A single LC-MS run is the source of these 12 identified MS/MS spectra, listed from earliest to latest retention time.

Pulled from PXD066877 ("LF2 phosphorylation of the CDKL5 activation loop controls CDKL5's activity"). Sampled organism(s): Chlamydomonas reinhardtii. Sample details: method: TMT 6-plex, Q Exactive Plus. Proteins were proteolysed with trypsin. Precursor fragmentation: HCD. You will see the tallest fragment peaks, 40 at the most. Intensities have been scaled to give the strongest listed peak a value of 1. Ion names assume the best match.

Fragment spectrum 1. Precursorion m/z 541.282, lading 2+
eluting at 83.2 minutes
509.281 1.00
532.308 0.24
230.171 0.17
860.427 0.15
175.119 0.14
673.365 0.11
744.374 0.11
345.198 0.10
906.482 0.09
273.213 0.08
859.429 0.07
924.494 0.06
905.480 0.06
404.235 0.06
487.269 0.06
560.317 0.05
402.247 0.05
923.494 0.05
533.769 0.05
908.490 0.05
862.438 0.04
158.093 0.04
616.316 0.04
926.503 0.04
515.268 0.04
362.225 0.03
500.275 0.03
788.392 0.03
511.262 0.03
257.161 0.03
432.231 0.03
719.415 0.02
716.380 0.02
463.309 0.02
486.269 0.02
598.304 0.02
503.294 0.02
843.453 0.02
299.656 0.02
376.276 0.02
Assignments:
158.093 y1-NH3
175.119 y1
230.171 tag ion
257.161 y2-NH3
345.198 b1
402.247 y3
404.235 a2
432.231 b2
486.269 y4-NH3
503.294 y4
509.281 p-CH4SO 2+
515.268 b3-CH4SO
616.316 b4-CH4SO
673.365 y6-CH4SO
744.374 b5-CH4SO
Proposed peptides:
- (tmt)-DSM(ox)TQVR	0.90

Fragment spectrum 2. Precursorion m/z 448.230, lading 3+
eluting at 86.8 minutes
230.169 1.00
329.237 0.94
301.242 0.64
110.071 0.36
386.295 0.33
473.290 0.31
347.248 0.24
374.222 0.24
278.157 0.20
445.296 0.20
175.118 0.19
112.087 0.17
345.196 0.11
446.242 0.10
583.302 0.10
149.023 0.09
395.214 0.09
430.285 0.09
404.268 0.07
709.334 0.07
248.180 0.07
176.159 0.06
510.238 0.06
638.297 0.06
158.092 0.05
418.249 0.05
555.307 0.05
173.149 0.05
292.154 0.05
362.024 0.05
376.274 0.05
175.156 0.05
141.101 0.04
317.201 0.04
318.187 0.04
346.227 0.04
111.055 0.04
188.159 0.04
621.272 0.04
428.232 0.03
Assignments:
110.071 immonium H
112.087 immonium R-NH3
158.092 y1-NH3
175.118 y1
230.169 tag ion
317.201 b1
346.227 a2
374.222 b2
395.214 y3-CH4SO
445.296 a3
473.290 b3
510.238 y4-CH4SO
638.297 y5-CH4SO
709.334 y6-CH4SO
Proposed peptides:
- (tmt)-SGVPAQDM(ox)HR	0.90

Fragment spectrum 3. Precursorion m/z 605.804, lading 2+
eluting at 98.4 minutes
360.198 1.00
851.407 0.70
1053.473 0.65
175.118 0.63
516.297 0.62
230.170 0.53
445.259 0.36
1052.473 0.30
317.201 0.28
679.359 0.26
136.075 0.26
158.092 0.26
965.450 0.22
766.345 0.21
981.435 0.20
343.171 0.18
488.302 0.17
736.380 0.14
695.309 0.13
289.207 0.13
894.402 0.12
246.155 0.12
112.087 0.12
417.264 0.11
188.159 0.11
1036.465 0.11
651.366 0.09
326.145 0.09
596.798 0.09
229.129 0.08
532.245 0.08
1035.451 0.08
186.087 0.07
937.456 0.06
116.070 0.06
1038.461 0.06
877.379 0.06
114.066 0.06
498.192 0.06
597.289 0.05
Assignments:
112.087 immonium R-NH3
136.075 immonium Y
158.092 y1-NH3
175.118 y1
186.087 int NA
229.129 y2-NH3
230.170 tag ion
246.155 y2
289.207 a1
317.201 b1
343.171 y3-NH3
360.198 y3
417.264 a2
445.259 b2
488.302 a3
516.297 b3
532.245 y5
596.798 p-H2O 2+
597.289 p-NH3 2+
651.366 a4
679.359 b4
695.309 y6
736.380 b5
766.345 y7
851.407 b6
877.379 y8-NH3
894.402 y8
937.456 a7
965.450 b7
Proposed peptides:
- (tmt)-SQAYGDNAR	0.99

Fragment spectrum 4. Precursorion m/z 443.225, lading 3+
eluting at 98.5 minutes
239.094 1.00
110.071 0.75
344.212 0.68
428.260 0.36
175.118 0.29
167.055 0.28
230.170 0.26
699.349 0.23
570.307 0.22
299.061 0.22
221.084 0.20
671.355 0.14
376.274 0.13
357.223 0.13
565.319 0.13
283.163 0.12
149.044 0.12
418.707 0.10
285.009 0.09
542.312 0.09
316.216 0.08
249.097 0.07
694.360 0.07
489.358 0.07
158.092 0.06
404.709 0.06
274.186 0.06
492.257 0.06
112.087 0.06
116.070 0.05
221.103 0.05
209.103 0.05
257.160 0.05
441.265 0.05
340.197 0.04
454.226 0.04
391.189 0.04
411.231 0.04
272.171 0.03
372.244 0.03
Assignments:
110.071 immonium H
112.087 immonium R-NH3
158.092 y1-NH3
175.118 y1
209.103 int HA
230.170 tag ion
257.160 y2-NH3
274.186 y2
316.216 a1
344.212 b1
357.223 y3-CH4SO
418.707 b5 2+
428.260 y4-CH4SO
441.265 b2
454.226 b6 2+
492.257 y4
542.312 a3
565.319 y5-CH4SO
570.307 b3
671.355 a4
694.360 y6-CH4SO
699.349 b4
Proposed peptides:
- (tmt)-NPEEHAM(ox)VR	0.99

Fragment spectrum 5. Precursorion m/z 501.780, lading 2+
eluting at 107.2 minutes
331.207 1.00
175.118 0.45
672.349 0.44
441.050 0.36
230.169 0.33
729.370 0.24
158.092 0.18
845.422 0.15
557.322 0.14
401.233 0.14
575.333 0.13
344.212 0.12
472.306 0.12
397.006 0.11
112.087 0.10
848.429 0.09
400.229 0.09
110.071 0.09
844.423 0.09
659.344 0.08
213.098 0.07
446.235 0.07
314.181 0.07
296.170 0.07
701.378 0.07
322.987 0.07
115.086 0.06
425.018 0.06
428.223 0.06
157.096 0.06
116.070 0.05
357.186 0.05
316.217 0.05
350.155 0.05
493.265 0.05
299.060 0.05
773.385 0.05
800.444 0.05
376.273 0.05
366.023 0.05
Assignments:
112.087 immonium R-NH3
157.096 int GV
158.092 y1-NH3
175.118 y1
230.169 tag ion
314.181 y3-NH3
316.217 a1
331.207 y3
344.212 b1
401.233 b2
428.223 y4-H2O
446.235 y4
472.306 a3
493.265 p-NH3 2+
557.322 b4
659.344 y7
672.349 b5
701.378 a6
729.370 b6
Proposed peptides:
- (tmt)-NGVGDGVR	0.99

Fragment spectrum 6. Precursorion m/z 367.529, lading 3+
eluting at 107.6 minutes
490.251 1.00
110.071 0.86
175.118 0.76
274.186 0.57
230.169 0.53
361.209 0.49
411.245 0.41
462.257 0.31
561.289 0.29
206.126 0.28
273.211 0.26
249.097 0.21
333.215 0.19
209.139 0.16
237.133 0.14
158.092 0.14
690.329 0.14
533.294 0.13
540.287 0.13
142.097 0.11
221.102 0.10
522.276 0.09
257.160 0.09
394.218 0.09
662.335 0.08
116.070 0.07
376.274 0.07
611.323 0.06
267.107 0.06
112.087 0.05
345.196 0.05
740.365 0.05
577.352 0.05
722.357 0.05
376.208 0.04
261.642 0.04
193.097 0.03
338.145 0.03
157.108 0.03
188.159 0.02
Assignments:
110.071 immonium H
112.087 immonium R-NH3
157.108 y1-H2O
158.092 y1-NH3
175.118 y1
206.126 y3 2+
209.139 int HV-CO
230.169 tag ion
237.133 int HV
249.097 int EH-H2O
257.160 y2-NH3
261.642 y4-H2O 2+
267.107 int EH
274.186 y2
333.215 a1
338.145 int AEH
361.209 b1
394.218 y3-NH3
411.245 y3
462.257 a2
490.251 b2
522.276 y4-H2O
533.294 a3
540.287 y4
561.289 b3
611.323 y5
662.335 a4
690.329 b4
722.357 y6-H2O
740.365 y6
Proposed peptides:
- (tmt)-MEAEHVR	0.99

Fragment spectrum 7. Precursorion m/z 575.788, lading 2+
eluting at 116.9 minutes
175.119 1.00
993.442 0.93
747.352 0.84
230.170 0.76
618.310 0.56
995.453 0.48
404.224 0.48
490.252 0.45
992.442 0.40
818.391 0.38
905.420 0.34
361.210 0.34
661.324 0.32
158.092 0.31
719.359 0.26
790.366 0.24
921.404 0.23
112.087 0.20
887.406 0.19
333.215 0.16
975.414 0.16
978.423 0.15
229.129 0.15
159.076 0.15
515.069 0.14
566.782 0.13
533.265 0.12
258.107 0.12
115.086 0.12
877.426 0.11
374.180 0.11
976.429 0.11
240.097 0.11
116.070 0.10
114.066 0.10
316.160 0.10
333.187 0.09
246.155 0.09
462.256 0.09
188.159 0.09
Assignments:
112.087 immonium R-NH3
158.092 y1-NH3
159.076 int AS
175.119 y1
229.129 y2-NH3
230.170 tag ion
240.097 int EQ-H2O
246.155 y2
258.107 int EQ
316.160 y3-NH3
333.187 y3
333.215 a1
361.210 b1
404.224 y4
462.256 a2
490.252 b2
533.265 y5
566.782 p-H2O 2+
618.310 b3
661.324 y6
719.359 a4
747.352 b4
790.366 y7
818.391 b5
877.426 a6
887.406 b6-H2O
905.420 b6
Proposed peptides:
- (tmt)-MEQEASAR	0.99

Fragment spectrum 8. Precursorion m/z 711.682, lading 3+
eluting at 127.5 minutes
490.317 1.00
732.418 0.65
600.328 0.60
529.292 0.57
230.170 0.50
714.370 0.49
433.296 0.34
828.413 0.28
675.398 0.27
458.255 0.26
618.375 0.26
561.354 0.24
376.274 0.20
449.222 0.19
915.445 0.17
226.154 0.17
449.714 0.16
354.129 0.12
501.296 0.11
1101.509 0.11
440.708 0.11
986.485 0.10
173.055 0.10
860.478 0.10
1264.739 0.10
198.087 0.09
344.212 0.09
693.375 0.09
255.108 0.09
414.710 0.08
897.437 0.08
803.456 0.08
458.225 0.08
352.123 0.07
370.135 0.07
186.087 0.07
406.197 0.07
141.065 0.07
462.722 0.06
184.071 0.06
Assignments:
173.055 int DG
186.087 int NA
230.170 tag ion
344.212 b1
376.274 y1
433.296 y2
458.255 b2
490.317 y3
501.296 a3
529.292 b3
561.354 y4
600.328 b4
618.375 y5
675.398 y6
714.370 b5
732.418 y7
803.456 y8
828.413 b6
860.478 y9
897.437 b7-H2O
915.445 b7
986.485 b8
1101.509 b9
Proposed peptides:
- (tmt)-NNAANNSADGDGAGGGAGGK(tmt)	0.99

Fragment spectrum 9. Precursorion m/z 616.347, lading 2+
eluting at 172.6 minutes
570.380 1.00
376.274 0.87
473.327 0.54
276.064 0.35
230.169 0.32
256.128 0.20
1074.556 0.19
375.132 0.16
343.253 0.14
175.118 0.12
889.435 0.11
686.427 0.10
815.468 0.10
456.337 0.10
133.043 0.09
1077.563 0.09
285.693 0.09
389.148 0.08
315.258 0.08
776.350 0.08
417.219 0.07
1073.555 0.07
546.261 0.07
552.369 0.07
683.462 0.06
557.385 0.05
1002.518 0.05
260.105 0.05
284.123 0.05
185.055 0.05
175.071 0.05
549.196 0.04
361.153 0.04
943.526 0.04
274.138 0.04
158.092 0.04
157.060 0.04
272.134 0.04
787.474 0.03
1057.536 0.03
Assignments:
158.092 y1-NH3
175.118 y1
230.169 tag ion
272.134 y2-NH3
315.258 a1
343.253 b1
417.219 y3
456.337 b2
546.261 y4
557.385 b3
686.427 b4
776.350 y6
787.474 a5
815.468 b5
889.435 y7
943.526 b6
Proposed peptides:
- (tmt)-LITEEQNR	0.99

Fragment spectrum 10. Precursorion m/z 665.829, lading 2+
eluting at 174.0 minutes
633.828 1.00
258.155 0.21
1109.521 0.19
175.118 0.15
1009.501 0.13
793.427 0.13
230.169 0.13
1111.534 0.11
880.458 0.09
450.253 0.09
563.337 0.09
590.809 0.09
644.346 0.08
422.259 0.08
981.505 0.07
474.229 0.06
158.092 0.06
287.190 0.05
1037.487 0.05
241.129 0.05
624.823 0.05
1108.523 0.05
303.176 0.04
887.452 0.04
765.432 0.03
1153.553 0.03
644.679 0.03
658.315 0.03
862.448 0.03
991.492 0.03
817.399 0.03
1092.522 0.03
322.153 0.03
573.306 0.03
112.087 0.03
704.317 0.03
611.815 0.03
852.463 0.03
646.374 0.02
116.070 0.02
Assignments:
112.087 immonium R-NH3
158.092 y1-NH3
175.118 y1
230.169 tag ion
258.155 y2-CH4SO
287.190 b1
322.153 y2
422.259 a2
450.253 b2
474.229 y4-CH4SO
563.337 b3
633.828 p-CH4SO 2+
646.374 b4-H2O
704.317 y6-CH4SO
765.432 a5
793.427 b5
817.399 y7-CH4SO
852.463 a6
862.448 b6-H2O
880.458 b6
981.505 a7
991.492 b7-H2O
1009.501 b7
Proposed peptides:
- (tmt)-GYLTESEM(ox)R	0.99

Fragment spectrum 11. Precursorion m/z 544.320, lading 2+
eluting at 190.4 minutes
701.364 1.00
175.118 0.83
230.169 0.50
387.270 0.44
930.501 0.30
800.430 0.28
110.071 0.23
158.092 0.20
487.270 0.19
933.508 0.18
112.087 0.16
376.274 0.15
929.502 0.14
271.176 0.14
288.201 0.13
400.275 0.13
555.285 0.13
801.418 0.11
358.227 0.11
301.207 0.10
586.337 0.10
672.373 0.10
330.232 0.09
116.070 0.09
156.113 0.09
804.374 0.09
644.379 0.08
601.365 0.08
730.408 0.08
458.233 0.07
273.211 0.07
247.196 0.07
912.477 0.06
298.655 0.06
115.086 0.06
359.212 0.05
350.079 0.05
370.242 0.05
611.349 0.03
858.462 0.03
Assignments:
112.087 immonium R-NH3
158.092 y1-NH3
175.118 y1
230.169 tag ion
271.176 y2-NH3
288.201 y2
330.232 a1
358.227 b1
370.242 y3-NH3
387.270 y3
487.270 b2
586.337 b3
601.365 y5
701.364 b4
730.408 y6
800.430 b5
Proposed peptides:
- (tmt)-QEVDVLR	0.99

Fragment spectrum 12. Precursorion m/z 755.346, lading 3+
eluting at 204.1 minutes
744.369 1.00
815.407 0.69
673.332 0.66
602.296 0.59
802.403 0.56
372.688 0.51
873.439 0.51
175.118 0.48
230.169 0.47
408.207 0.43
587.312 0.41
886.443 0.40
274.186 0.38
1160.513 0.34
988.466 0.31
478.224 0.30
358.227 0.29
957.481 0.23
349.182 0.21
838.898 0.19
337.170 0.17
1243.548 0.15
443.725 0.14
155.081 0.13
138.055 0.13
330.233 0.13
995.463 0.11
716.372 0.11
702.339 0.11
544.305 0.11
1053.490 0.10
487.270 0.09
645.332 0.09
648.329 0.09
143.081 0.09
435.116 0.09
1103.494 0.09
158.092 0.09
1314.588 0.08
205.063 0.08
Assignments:
143.081 int AA
155.081 int GP
158.092 y1-NH3
175.118 y1
205.063 int M(ox)G
230.169 tag ion
330.233 a2
349.182 y3
358.227 b2
435.116 int M(ox)GDD
478.224 y4
487.270 b3
602.296 b4
648.329 y6
673.332 b5
716.372 a6
744.369 b6
802.403 y8
815.407 b7
873.439 y9
886.443 b8
957.481 b9
988.466 y10
1103.494 y11
1160.513 y12
1243.548 y13-CH4SO
1314.588 y14-CH4SO
Proposed peptides:
- (tmt)-GAEDAAAAAM(ox)GDDAGPGIESSR	0.99